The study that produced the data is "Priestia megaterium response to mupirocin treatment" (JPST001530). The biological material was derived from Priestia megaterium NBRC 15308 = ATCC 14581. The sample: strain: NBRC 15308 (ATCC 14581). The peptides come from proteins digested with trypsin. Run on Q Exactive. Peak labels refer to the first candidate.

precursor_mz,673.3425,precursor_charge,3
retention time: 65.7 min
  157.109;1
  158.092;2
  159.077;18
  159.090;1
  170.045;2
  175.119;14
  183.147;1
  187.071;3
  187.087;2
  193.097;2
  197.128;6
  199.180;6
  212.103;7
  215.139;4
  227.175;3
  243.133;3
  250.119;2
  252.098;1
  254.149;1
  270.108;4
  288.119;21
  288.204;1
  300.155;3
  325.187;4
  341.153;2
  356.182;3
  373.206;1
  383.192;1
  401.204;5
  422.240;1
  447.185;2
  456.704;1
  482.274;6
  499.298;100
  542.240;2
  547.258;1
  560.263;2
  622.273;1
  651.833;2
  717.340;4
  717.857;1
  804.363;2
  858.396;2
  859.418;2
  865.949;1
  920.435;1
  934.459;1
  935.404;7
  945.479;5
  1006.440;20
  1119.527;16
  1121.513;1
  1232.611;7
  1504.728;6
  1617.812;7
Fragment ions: 157.109: y1-H2O; 158.092: y1-NH3; 159.077: b2; 175.119: y1; 187.071: internal-GE; 199.180: internal-IL-CO; 212.103: internal-PN; 215.139: internal-EI-CO; 227.175: internal-IL; 243.133: internal-EI; 270.108: b3-H2O; 288.119: b3; 288.204: y2; 300.155: internal-GEI; 325.187: internal-PNI; 373.206: a4; 383.192: b4-H2O; 401.204: b4; 447.185: internal-PSFD; 482.274: y4-NH3; 499.298: y4; 651.833: y11++; 865.949: y15++; 945.479: y8; 1504.728: y13; 1617.812: y14
Putative peptide: TGEILAMSNRPSFDPNIR, probability 99%
PTMs: none | Explained intensity: 71% | Cleavages seen: 9 of 17 | From protein: serine-type D-Ala-D-Ala carboxypeptidase (BG04_1200, A0A0B6AGQ0) | Residues: 279-296 | Organism: Priestia megaterium